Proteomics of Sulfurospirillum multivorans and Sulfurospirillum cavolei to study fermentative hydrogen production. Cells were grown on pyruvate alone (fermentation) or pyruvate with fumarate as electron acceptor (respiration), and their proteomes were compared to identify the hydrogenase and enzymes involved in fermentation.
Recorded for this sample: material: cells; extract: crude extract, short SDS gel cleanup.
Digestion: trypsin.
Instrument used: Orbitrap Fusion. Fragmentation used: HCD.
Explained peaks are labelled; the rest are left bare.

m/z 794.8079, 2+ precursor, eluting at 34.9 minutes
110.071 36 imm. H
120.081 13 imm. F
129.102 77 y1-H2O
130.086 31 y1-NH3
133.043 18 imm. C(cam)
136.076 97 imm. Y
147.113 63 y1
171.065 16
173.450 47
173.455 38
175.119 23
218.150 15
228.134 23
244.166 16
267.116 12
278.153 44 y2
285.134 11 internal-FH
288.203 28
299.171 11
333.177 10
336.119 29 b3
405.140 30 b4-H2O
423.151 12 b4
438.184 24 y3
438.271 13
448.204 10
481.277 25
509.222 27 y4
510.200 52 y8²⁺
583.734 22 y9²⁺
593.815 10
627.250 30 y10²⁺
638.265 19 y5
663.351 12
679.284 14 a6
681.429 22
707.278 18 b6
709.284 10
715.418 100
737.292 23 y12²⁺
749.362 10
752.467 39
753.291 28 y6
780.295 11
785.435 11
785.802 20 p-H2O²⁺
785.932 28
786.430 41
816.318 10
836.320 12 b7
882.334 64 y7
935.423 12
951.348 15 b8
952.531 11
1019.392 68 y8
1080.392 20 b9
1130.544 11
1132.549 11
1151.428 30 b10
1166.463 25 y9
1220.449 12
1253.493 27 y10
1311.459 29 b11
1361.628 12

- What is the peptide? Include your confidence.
  DGYSFHEDEAC(cam)MK [99%]

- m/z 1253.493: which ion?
  The ion y10 gives the peak at m/z 1253.493; it corresponds to the last 10 residues (SFHEDEACMK), charge 1+.

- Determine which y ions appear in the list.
  y1, y2, y3, y4, y5, y6, y7, y8, y9, y10 and y12.